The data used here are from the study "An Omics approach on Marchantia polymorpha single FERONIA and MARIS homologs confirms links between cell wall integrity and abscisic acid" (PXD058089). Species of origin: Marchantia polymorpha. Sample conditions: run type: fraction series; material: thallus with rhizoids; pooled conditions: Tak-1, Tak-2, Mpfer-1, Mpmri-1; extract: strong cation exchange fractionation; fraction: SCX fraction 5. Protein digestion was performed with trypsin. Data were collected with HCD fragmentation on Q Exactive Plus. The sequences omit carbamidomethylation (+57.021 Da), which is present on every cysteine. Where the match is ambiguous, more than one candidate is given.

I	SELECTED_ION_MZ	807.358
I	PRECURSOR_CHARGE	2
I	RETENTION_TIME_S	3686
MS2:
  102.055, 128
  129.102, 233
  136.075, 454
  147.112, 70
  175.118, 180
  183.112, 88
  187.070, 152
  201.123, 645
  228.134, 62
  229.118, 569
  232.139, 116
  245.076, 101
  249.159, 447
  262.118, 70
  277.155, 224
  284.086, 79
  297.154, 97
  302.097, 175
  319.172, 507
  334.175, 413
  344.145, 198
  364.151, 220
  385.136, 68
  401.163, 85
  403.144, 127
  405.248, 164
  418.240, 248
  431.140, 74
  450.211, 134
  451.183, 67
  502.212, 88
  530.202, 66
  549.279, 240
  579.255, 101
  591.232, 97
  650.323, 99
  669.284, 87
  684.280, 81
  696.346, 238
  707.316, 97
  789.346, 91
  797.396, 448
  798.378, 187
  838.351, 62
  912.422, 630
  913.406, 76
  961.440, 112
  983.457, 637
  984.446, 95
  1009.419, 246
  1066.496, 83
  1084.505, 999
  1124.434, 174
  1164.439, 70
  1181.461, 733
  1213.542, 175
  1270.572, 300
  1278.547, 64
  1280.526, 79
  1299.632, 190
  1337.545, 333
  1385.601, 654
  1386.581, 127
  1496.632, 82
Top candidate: VEDGETADTFMVSGR
Confidence: 0.99
Modifications: none
Monoisotopic mass: 1612.7039 Da
Explained intensity: 59%
Backbone bonds with an ion: 13 of 14
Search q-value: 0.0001
Organism: Marchantia polymorpha
Observed mass: 1612.701 Da
Stretches of unproven order: V1-E2
Assigned peaks: 175.118: y1 | 232.139: y2 | 319.172: y3 | 418.240: y4 | 549.279: y5 | 696.346: y6 | 797.396: y7 | 912.422: y8 | 983.457: y9 | 1084.505: y10 | 1213.542: y11 | 1270.572: y12 | 1385.601: y13 | 229.118: b2 | 344.145: b3 | 401.163: b4 | 530.202: b5 | 1066.496: y10-H2O | 1496.632: y14-H2O | 684.280: b7-H2O | 201.123: a2 | 502.212: a5 | 187.070: int GE | 245.076: int ED | 284.086: int EDG-H2O | 302.097: int EDG | 364.151: int DTF | 403.144: int DGET | 431.140: int EDGE | 102.055: Imm-E